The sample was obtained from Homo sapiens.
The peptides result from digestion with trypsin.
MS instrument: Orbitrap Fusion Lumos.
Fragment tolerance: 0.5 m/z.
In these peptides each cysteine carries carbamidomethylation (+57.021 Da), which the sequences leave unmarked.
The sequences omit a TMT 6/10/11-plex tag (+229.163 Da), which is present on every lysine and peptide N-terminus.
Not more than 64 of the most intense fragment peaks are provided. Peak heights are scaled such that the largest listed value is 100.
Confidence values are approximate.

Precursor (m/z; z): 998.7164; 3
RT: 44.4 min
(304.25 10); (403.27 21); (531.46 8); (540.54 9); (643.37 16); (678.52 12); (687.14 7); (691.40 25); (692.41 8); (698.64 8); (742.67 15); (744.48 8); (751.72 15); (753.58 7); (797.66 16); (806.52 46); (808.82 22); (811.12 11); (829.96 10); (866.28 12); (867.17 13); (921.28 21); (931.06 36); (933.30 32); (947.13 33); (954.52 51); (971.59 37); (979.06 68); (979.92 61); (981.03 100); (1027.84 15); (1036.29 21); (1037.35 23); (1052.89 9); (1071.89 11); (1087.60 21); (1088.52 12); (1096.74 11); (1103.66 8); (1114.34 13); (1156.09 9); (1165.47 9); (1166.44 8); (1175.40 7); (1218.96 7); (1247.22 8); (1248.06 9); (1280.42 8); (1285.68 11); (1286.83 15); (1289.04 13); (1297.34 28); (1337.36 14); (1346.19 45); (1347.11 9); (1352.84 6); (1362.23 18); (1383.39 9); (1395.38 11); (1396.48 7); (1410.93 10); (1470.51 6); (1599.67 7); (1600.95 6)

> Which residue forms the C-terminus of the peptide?
That is arginine (R).

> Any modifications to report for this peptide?
Yes, list phosphorylation on S8.

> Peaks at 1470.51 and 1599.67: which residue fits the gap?
The spacing comes out at 129.16. That corresponds to glutamate (E), residue mass 129.04.

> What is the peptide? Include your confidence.
YFGFDDLS(+79.97)ESEDDEDDDCQVER - 0.90 or YFGFDDLSES(+79.97)EDDEDDDCQVER - 0.05

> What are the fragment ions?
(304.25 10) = y2; (403.27 21) = y3; (531.46 8) = y4; (540.54 9) = b2; (643.37 16) = ?; (678.52 12) = ?; (687.14 7) = b10-H3PO4^2; (691.40 25) = y5; (692.41 8) = y5 13C; (698.64 8) = y11^2; (742.67 15) = ?; (744.48 8) = b4; (751.72 15) = b11-H3PO4^2; (753.58 7) = ?; (797.66 16) = ?; (806.52 46) = y6 or y13^2; (808.82 22) = b12-H3PO4^2; (811.12 11) = ?; (829.96 10) = ?; (866.28 12) = b13-H3PO4^2; (867.17 13) = ?; (921.28 21) = y7; (931.06 36) = b14-H3PO4^2; (933.30 32) = ?; (947.13 33) = ?; (954.52 51) = y15^2; (971.59 37) = ?; (979.06 68) = ?; (979.92 61) = ?; (981.03 100) = ?; (1027.84 15) = ?; (1036.29 21) = y8; (1037.35 23) = b15^2; (1052.89 9) = ?; (1071.89 11) = ?; (1087.60 21) = b7; (1088.52 12) = b7 13C; (1096.74 11) = ?; (1103.66 8) = b17-H3PO4^2; (1114.34 13) = ?; (1156.09 9) = ?; (1165.47 9) = y9; (1166.44 8) = y9 13C; (1175.40 7) = ?; (1218.96 7) = y20-H2O^2; (1247.22 8) = ?; (1248.06 9) = ?; (1280.42 8) = y10; (1285.68 11) = b9-H3PO4; (1286.83 15) = ?; (1289.04 13) = ?; (1297.34 28) = b20-H3PO4^2; (1337.36 14) = ?; (1346.19 45) = b20^2; (1347.11 9) = ?; (1352.84 6) = ?; (1362.23 18) = ?; (1383.39 9) = ?; (1395.38 11) = y11; (1396.48 7) = y11 13C; (1410.93 10) = b21^2; (1470.51 6) = b10; (1599.67 7) = b11; (1600.95 6) = ?

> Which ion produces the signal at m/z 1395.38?
The identity of the m/z 1395.38 peak is y11: the last 11 residues (DDEDDDCQVER), charge 1+.

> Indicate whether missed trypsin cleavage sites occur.
No site was missed.

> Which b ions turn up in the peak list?
b2, b4, b7, b10, b11, b15, b20 and b21.

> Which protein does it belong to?
Wings apart-like protein homolog (WAPL, Q7Z5K2), residues 452 to 473.